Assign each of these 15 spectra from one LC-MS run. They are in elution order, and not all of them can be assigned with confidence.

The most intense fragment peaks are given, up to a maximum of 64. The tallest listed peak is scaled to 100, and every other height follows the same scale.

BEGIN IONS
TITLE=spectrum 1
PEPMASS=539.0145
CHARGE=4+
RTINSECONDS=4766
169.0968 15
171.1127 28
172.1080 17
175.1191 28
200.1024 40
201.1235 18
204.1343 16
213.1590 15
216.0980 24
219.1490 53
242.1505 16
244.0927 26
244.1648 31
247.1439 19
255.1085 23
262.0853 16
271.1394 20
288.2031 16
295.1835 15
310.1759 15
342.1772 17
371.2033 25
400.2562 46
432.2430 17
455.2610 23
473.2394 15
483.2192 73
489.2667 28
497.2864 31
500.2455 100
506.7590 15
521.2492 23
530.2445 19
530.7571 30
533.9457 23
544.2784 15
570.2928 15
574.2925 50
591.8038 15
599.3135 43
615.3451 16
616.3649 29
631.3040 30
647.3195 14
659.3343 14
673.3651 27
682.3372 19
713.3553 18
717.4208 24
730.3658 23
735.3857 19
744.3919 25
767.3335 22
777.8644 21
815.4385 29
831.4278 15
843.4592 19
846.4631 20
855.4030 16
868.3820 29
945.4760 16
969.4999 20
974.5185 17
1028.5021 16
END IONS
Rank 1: RVDEVNEESK(cam)EVSYGVEK
ID confidence: less likely
Close rivals: RVDEVNEESKE(cam)VSYGVEK, less likely
Same sequence; the site is what is uncertain.
Annotation for the leading candidate: b3 = 371.2033, y4 = 432.2430, b4-NH3 = 483.2192, b4 = 500.2455, y10^2 = 591.8038, b5 = 599.3135, y11-H2O^2 = 647.3195, y6 = 682.3372, b6 = 713.3553, y13^2 = 777.8644

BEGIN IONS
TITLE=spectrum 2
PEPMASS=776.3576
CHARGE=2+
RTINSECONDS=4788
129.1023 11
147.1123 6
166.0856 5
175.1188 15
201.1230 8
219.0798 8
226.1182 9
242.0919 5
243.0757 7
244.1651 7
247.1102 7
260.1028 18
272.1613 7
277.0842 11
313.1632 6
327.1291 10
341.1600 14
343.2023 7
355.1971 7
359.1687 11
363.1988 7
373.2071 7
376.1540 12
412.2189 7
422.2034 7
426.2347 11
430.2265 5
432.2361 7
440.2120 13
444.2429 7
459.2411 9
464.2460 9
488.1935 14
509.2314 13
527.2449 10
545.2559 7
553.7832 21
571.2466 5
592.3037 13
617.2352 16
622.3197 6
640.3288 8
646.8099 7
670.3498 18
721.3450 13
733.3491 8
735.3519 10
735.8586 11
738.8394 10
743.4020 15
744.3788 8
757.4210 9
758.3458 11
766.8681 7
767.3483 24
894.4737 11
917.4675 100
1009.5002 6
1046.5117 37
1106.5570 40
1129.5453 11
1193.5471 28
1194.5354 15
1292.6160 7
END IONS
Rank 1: GW(ox)VM(ox)EPVEQTTSR
ID confidence: more likely than not
Close rivals: none in contention
Annotation: y1 = 175.1188, b2-H2O = 242.0919, int. VM(ox) = 247.1102, b2 = 260.1028, int. M(ox)E = 277.0842, b3-H2O = 341.1600, b3 = 359.1687, y3 = 363.1988, int. VM(ox)E = 376.1540, y8^2 = 459.2411, y4 = 464.2460, b4-H2O = 488.1935, b5-CH4SO = 571.2466, y5 = 592.3037, b5-H2O = 617.2352, y11^2 = 646.8099, y6 = 721.3450, y12-H2O^2 = 738.8394, precursor-H2O^2 = 767.3483, y8 = 917.4675, y9 = 1046.5117, y10-CH4SO = 1129.5453, y10 = 1193.5471, y11 = 1292.6160

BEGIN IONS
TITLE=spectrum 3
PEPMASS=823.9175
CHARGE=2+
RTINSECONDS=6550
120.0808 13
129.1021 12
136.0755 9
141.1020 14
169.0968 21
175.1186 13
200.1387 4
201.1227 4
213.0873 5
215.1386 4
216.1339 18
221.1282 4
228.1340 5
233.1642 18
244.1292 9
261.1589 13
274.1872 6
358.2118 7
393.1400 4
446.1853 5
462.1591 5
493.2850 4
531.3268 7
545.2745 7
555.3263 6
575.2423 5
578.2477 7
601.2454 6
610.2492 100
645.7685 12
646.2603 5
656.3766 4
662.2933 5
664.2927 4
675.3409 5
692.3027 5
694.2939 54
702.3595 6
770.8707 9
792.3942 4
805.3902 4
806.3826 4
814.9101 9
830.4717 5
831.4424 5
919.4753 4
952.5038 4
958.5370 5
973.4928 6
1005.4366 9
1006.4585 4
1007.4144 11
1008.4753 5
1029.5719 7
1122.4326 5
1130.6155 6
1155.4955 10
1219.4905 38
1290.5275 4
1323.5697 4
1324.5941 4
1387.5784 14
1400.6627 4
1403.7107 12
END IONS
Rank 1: (cam)-SVSDATAQAIDKEVR
ID confidence: more likely than not
Close rivals: none in contention
Annotation: y1 = 175.1186, a2 = 216.1339, b2 = 244.1292, y2 = 274.1872, b4 = 446.1853, y4 = 531.3268, y13^2 = 702.3595, precursor-H2O^2 = 814.9101, y7 = 830.4717, y8 = 958.5370, y9 = 1029.5719, y10 = 1130.6155, y13 = 1403.7107

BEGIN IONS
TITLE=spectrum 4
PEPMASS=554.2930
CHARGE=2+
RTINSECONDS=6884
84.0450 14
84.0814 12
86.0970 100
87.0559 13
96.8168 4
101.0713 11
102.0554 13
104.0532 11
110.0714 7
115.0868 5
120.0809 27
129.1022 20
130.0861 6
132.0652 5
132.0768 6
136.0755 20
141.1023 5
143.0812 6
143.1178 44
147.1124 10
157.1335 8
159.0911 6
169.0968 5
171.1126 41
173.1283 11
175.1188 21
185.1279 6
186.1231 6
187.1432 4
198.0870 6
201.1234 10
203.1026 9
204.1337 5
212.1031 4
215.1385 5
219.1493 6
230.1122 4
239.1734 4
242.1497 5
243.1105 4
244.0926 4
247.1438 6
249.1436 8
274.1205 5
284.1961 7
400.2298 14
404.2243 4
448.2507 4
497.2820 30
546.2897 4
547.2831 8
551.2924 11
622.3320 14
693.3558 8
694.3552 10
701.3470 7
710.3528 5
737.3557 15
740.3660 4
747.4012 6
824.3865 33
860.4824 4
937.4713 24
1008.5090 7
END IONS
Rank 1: VALSDAFQTR
ID confidence: almost certain
Close rivals: none in contention
Modifications: none | Bonds covered: 8 of 9
Annotation: imm Q-NH3 = 84.0450, imm L/I = 86.0970, imm Q = 101.0713, imm F = 120.0809, a2 = 143.1178, int. AL-CO = 157.1335, b2 = 171.1126, int. LS-CO = 173.1283, y1 = 175.1188, int. AL = 185.1279, int. LS = 201.1234, int. QT-H2O = 212.1031, int. QT = 230.1122, b3 = 284.1961, y3 = 404.2243, y4 = 551.2924, y5 = 622.3320, y6 = 737.3557, y7 = 824.3865, y8 = 937.4713, y9 = 1008.5090

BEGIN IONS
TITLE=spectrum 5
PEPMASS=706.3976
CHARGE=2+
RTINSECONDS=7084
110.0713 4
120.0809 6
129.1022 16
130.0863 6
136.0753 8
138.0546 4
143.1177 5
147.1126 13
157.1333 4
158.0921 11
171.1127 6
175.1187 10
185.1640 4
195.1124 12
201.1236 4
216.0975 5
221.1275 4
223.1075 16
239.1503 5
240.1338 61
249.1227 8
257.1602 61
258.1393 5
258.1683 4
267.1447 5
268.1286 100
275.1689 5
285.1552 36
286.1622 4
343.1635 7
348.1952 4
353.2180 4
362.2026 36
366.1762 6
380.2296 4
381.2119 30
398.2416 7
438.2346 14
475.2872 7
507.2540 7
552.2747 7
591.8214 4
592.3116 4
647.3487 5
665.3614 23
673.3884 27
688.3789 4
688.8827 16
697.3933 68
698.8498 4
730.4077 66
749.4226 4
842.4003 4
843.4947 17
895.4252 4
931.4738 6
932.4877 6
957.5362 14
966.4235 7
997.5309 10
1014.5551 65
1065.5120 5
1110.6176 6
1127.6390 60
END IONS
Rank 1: unassigned

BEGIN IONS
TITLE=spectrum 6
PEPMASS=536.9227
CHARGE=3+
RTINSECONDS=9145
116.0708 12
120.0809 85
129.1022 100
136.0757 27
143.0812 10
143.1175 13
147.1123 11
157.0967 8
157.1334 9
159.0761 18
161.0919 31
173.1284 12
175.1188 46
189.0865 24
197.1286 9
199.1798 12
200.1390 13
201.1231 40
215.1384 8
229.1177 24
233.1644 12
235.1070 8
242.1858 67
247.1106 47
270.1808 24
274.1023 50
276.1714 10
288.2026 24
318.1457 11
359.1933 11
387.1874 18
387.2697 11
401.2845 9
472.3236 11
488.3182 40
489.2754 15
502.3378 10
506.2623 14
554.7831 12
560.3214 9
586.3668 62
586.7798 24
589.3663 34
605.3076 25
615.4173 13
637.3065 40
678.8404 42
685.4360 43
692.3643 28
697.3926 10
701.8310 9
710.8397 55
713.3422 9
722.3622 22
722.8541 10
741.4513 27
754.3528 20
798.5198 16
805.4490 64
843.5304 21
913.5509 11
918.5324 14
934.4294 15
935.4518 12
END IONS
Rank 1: TSFTGEDM(ox)LTTVLR plus a sodium ion in place of a proton (+21.982 Da), site not determined
ID confidence: highly likely
Close rivals: none in contention
Annotation: imm F = 120.0809, a2 = 161.0919, y1 = 175.1188, b2 = 189.0865, y2 = 288.2026, b3-H2O = 318.1457, y3 = 387.2697, y4 = 488.3182, y10-CH4SO^2 = 554.7831, y10^2 = 586.7798, y5 = 589.3663, y11-CH4SO^2 = 605.3076, y11^2 = 637.3065, y12-CH4SO^2 = 678.8404, y12-H2O^2 = 701.8310, y12^2 = 710.8397, y13^2 = 754.3528

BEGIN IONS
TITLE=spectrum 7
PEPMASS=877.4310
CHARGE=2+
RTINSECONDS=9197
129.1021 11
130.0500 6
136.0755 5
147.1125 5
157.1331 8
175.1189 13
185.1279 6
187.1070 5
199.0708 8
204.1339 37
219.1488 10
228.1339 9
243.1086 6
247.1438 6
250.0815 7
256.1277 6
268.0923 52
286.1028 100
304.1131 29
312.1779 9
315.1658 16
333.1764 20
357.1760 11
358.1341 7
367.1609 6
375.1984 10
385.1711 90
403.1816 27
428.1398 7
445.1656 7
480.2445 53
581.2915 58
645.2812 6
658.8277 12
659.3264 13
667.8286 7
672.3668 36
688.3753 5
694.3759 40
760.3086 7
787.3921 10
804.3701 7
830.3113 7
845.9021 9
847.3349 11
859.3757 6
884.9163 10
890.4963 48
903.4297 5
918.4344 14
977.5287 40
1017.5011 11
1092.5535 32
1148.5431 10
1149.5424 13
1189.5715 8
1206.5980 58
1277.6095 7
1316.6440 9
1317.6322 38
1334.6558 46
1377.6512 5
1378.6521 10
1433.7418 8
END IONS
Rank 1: FVQTQMVMDPSALER picked at isotope +2
ID confidence: highly likely
Close rivals: none in contention
Modifications: none | Bonds covered: 8 of 14
Annotation: y1 = 175.1189, a2 = 219.1488, b2 = 247.1438, b3 = 375.1984, y6 = 672.3668, y7 = 787.3921, y8 = 918.4344, y9 = 1017.5011, y10 = 1148.5431, y10 isotope = 1149.5424, y12 = 1377.6512, y12 isotope = 1378.6521

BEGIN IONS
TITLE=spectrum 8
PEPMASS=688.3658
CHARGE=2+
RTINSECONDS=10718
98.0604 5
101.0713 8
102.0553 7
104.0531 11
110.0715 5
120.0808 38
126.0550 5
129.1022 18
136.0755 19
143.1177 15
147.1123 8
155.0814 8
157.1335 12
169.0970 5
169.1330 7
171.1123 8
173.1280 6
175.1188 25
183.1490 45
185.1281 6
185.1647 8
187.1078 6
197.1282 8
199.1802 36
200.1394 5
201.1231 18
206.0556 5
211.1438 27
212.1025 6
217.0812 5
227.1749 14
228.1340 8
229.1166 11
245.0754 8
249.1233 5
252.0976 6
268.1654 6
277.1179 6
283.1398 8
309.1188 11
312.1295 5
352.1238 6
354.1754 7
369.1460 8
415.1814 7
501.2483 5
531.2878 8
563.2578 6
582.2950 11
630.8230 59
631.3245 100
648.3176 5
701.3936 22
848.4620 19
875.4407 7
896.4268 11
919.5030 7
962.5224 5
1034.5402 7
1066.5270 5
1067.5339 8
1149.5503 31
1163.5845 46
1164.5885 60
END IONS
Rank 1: ILS(fo)DAFGLINER
ID confidence: highly likely
Close rivals: none in contention
Modifications: formylation on S3 | Bonds covered: 6 of 11
Annotation: imm E = 102.0553, imm F = 120.0808, y1 = 175.1188, a2 = 199.1802, b2 = 227.1749, int. LS(fo)DA = 415.1814, y4 = 531.2878, y6 = 701.3936, y7 = 848.4620, y8 = 919.5030, y10 = 1149.5503

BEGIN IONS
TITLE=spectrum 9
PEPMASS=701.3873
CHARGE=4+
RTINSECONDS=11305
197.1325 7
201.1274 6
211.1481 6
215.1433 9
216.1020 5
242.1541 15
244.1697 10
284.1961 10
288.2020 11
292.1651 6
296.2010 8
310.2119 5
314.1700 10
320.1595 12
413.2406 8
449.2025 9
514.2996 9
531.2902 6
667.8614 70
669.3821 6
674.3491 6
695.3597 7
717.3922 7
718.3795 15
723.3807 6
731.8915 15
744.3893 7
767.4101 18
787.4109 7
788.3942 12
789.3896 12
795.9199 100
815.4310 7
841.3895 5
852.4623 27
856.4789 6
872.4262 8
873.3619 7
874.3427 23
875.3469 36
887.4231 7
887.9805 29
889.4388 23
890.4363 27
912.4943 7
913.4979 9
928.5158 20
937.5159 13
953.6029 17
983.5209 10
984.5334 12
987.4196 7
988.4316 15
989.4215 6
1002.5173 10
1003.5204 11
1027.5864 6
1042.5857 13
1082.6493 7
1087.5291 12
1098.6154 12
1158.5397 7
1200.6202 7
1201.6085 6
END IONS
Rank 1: LAVYN(deam)GVPLVALGAQPENLPNRPEIR picked at isotope +1
ID confidence: highly likely
Close rivals: none in contention
Modifications: deamidation on N5 | Bonds covered: 12 of 25
Annotation: b3 = 284.1961, y2 = 288.2020, int. VPL = 310.2119, int. AVYN(deam) = 449.2025, y4 = 514.2996, y11^2 = 667.8614, b7 = 718.3795, y12-NH3^2 = 723.3807, y12^2 = 731.8915, y13^2 = 767.4101, y14-NH3^2 = 787.4109, y14^2 = 795.9199, b8 = 815.4310, y15^2 = 852.4623, y16^2 = 887.9805, b9 = 928.5158, y17^2 = 937.5159, b10 = 1027.5864, y19^2 = 1042.5857, b11 = 1098.6154

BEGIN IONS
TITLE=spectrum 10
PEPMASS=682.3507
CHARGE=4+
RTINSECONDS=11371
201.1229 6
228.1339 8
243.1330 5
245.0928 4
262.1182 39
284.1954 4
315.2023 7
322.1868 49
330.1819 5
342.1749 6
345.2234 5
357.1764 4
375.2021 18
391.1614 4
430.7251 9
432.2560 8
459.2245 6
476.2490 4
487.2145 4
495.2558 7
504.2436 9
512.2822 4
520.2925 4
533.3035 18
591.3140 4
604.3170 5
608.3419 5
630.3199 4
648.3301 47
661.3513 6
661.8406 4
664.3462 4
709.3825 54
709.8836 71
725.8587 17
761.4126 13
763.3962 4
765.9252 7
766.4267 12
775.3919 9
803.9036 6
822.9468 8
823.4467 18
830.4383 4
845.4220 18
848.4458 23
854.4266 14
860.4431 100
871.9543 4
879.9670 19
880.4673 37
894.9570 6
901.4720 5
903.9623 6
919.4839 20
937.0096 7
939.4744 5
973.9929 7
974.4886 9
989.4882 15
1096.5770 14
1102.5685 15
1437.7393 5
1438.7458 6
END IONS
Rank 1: IKRPESYWFNEVGTVASIDTSGIR picked at isotope +1
ID confidence: almost certain
Close rivals: none in contention
Modifications: none | Bonds covered: 12 of 23
Annotation: y3 = 345.2234, int. FNE = 391.1614, y4 = 432.2560, y5 = 533.3035, b9^2 = 604.3170, y6-H2O = 630.3199, y6 = 648.3301, b11^2 = 725.8587, y7 = 761.4126, b12^2 = 775.3919, b13^2 = 803.9036, y8-H2O = 830.4383, b14-H2O^2 = 845.4220, y8 = 848.4458, b14^2 = 854.4266, b15-H2O^2 = 894.9570, y9-H2O = 901.4720, b15^2 = 903.9623, y9 = 919.4839, b16^2 = 939.4744, b17-H2O^2 = 973.9929, b17-NH3^2 = 974.4886, y11-NH3 = 1102.5685

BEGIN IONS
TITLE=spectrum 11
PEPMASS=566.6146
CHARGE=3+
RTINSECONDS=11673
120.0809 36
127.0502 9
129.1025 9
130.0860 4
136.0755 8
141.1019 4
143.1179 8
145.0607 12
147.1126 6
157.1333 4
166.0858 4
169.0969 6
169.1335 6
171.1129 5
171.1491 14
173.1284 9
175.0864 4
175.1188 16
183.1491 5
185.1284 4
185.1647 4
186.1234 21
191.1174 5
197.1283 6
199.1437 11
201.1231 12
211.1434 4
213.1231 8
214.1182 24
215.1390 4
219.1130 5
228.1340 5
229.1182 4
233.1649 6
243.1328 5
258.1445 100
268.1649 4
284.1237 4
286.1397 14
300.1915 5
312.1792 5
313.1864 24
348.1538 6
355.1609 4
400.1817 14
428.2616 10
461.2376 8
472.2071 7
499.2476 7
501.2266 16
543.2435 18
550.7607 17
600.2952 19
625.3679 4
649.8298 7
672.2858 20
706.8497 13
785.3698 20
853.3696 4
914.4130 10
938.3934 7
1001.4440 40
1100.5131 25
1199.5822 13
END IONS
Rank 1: (cam)-DLNVVVSELEAC(cam)HR
ID confidence: about even
Close rivals: D(cam)LNVVVSELEAC(cam)HR, less likely
Same sequence; the site is what is uncertain.
Annotation for the leading candidate: a1 = 145.0607, int. VV-CO = 171.1491, y1 = 175.1188, int. NV-CO = 186.1234, int. VV = 199.1437, int. NV = 214.1182, int. EL-CO = 215.1390, int. LN = 228.1340, int. EL = 243.1328, a2 = 258.1445, b2 = 286.1397, y2 = 312.1792, int. NVV = 313.1864, b3 = 400.1817, y3 = 472.2071, b4 = 499.2476, y8^2 = 501.2266, y4 = 543.2435, y9^2 = 550.7607, y10^2 = 600.2952, y11^2 = 649.8298, y5 = 672.2858, y12^2 = 706.8497, y6 = 785.3698, y7 = 914.4130, y8 = 1001.4440, y9 = 1100.5131, y10 = 1199.5822

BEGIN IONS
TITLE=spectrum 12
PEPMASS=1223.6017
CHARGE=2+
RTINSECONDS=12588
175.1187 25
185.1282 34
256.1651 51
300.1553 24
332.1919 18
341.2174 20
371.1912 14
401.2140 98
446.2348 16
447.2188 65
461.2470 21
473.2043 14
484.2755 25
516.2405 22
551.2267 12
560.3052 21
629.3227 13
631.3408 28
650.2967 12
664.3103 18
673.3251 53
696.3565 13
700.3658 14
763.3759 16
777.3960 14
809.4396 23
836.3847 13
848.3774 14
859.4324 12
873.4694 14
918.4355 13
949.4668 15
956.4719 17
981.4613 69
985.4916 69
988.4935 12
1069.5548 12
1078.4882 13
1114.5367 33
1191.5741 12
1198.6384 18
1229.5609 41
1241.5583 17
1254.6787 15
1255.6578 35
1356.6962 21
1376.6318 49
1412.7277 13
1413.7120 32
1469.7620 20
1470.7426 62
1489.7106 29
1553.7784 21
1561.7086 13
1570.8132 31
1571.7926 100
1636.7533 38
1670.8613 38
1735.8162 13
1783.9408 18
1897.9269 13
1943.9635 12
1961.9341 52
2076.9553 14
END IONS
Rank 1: ALALDPEVM(ox)LFDEPTSALDPER picked at isotope +1
ID confidence: almost certain
Close rivals: none in contention
Modifications: oxidation on M9 | Bonds covered: 16 of 21
Annotation: y1 = 175.1187, b2 = 185.1282, b3 = 256.1651, int. ALD = 300.1553, y3 = 401.2140, int. PEVM(ox) = 473.2043, b5 = 484.2755, y4 = 516.2405, y5 = 629.3227, y6 = 700.3658, b8 = 809.4396, y17-CH4SO^2 = 949.4668, b9 = 956.4719, y17^2 = 981.4613, y9 = 985.4916, b10 = 1069.5548, y10 = 1114.5367, y11 = 1229.5609, y12 = 1376.6318, y13 = 1489.7106, y14 = 1636.7533, y15 = 1735.8162, y17-CH4SO = 1897.9269, y18 = 2076.9553

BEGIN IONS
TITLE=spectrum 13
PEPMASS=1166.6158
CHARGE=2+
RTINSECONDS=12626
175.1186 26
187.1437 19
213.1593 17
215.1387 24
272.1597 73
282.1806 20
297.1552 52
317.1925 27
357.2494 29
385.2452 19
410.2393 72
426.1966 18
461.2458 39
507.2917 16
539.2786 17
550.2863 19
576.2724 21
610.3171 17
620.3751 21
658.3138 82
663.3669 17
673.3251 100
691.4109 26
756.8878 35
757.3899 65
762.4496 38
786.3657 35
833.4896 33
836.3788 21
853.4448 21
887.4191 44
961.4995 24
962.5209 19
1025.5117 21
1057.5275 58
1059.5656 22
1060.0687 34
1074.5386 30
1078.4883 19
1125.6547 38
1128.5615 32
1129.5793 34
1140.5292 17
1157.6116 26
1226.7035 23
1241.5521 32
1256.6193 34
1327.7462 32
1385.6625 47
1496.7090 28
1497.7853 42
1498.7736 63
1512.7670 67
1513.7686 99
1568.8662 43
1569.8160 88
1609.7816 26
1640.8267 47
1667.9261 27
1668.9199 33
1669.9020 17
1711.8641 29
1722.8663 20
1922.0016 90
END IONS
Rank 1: LPAQPLAAALEQAGLTGAPEDAAR picked at isotope +1
ID confidence: almost certain
Close rivals: none in contention
Modifications: none | Bonds covered: 16 of 23
Annotation: y1 = 175.1186, int. LT-CO = 187.1437, int. LT = 215.1387, int. GLT = 272.1597, b3 = 282.1806, int. PAQ = 297.1552, y3 = 317.1925, b4 = 410.2393, b5 = 507.2917, b6 = 620.3751, y6 = 658.3138, b7 = 691.4109, b8 = 762.4496, y8 = 786.3657, b9 = 833.4896, y9 = 887.4191, y20^2 = 961.4995, y11 = 1057.5275, y12 = 1128.5615, precursor-NH3^2 = 1157.6116, y13 = 1256.6193, y14 = 1385.6625, y17 = 1640.8267, y18 = 1711.8641, y20 = 1922.0016

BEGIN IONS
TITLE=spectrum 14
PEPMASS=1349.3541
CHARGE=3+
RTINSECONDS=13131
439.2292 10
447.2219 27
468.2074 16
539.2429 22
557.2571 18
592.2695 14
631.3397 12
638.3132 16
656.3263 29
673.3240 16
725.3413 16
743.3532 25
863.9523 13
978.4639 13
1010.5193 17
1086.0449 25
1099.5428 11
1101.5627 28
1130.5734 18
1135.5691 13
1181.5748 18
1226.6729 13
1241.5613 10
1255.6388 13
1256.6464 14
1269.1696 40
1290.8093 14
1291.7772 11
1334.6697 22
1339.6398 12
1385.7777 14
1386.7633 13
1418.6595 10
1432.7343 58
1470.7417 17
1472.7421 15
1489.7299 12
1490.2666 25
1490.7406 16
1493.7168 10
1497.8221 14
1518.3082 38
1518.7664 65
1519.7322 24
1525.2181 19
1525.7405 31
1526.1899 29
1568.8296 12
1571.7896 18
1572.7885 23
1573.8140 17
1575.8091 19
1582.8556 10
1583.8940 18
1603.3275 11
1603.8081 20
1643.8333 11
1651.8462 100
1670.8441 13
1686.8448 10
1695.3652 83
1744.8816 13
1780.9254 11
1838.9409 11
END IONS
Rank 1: EQLDAVSPGLGNPVMPVAVSVEEPEDEREELLVTLQR picked at isotope +1
ID confidence: highly likely
Close rivals: none in contention
Modifications: none | Bonds covered: 12 of 36
Annotation: int. PGLGN = 439.2292, b4-H2O = 468.2074, b5-H2O = 539.2429, b5 = 557.2571, b6-H2O = 638.3132, b6 = 656.3263, b7-H2O = 725.3413, b7 = 743.3532, y14^2 = 863.9523, b10 = 1010.5193, y18^2 = 1086.0449, y19^2 = 1135.5691, b12 = 1181.5748, y22^2 = 1269.1696, y23^2 = 1334.6697, y11 = 1385.7777, y25^2 = 1432.7343, b15-H2O = 1490.7406, y29^2 = 1603.3275, y30^2 = 1651.8462, b17-H2O = 1686.8448, y31^2 = 1695.3652, y32^2 = 1744.8816, y15-NH3 = 1838.9409

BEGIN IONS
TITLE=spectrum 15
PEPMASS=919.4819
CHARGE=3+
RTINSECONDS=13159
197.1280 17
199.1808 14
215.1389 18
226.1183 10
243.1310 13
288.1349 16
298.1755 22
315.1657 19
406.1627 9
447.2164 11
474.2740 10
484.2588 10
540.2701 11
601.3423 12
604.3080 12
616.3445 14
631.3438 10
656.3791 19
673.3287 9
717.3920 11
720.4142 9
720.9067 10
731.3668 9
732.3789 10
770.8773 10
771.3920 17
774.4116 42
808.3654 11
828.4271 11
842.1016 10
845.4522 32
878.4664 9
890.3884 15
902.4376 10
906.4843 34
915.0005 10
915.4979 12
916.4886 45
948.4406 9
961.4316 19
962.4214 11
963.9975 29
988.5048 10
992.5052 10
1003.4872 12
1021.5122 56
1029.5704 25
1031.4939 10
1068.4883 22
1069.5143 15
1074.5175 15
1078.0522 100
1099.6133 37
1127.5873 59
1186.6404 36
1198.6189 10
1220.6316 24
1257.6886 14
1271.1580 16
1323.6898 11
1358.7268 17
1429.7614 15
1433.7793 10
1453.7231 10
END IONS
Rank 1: LTTWVIDDGSLDRTPQLLDQLAER picked at isotope +1
ID confidence: highly likely
Close rivals: none in contention
Modifications: none | Bonds covered: 9 of 23
Annotation: b2-H2O = 197.1280, b2 = 215.1389, b3-H2O = 298.1755, b4-H2O = 484.2588, b5 = 601.3423, y5 = 616.3445, y6 = 731.3668, y16^2 = 906.4843, y17^2 = 963.9975, y18^2 = 1021.5122, y19^2 = 1078.0522, y20^2 = 1127.5873, y21^2 = 1220.6316, y22^2 = 1271.1580

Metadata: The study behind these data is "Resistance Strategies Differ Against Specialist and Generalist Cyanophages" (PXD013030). Sample conditions: organism: Synechococcus; treatment: cyanophage infection. Digestion enzyme: trypsin. Recorded with HCD fragmentation (instrument: Q Exactive).